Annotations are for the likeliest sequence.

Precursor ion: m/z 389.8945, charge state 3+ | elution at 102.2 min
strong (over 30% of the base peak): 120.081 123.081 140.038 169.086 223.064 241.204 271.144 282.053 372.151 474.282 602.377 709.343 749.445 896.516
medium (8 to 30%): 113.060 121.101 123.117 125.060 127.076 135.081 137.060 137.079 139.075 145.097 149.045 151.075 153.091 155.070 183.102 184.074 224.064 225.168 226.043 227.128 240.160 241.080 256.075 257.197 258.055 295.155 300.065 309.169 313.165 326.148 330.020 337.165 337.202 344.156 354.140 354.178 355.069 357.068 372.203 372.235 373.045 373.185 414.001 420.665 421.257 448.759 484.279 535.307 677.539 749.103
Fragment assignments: 120.081 is imm. F, 448.759 is y6++, 474.282 is y3+, 484.279 is y7++, 602.377 is y4+, 749.445 is y5+, 896.516 is y6+
Interpretation: VTAFFKWLR - 99%
PTMs: none
Chemical formula: C59H86N14O11
Theoretical neutral mass: 1166.6600 Da
Precursor mass error: +1.4 ppm
Bonds covered: 5 of 8
Organism: Homo sapiens
Observed mass: 1166.662 Da

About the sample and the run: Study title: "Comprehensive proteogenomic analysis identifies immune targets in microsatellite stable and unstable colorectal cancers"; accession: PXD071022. Taxonomy: Homo sapiens. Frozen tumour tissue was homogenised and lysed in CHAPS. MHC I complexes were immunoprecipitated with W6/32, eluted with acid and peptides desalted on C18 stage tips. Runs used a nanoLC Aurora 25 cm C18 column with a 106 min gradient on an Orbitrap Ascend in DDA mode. Digestion protocol: none (no protease). Instrument: Orbitrap Ascend.